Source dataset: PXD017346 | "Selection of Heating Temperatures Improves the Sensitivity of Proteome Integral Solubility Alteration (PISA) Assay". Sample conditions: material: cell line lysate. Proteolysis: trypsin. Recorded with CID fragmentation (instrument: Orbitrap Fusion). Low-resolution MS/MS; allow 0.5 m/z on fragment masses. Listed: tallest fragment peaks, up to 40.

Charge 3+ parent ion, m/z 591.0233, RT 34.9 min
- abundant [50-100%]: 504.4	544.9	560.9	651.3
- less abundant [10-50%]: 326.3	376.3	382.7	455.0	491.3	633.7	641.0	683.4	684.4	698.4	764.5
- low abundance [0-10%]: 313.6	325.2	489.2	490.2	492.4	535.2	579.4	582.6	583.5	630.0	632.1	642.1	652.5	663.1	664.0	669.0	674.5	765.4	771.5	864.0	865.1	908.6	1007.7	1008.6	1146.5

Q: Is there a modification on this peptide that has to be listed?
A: Yes, report a TMT 6/10/11-plex tag on the N-terminus, carbamidomethylation on C9 and a TMT 6/10/11-plex tag on K11.

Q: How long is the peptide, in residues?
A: It has 11 residues.

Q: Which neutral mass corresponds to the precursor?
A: From (m/z − 1.00728) × 3 we get 1770.048 Da.

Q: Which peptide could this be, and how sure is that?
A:
1. (+229.16)-VLLQPQVLC(+57.02)DK(+229.16) - high

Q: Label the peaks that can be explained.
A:
560.9 b8++
504.4 b7++
651.3 y3+
544.9 y7++
683.4 b4+
641.0 b9++
491.3 y2+
764.5 y4+
376.3 y1+
382.7 y4++
455.0 b6++
698.4 b10++
684.4 b4+ isotope
326.3 y3++
652.5 y3+ isotope
765.4 y4+ isotope
908.6 b6+
1007.7 b7+
492.4 y2+ isotope
632.1 b9-H2O++

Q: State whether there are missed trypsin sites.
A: Count: 0.

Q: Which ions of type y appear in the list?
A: y1, y2, y3, y4 and y7.

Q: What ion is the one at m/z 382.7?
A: m/z 382.7 is identified as y4++, representing the last 4 residues (LCDK), charge 2+.

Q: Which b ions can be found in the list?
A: b4, b6, b7, b8, b9 and b10.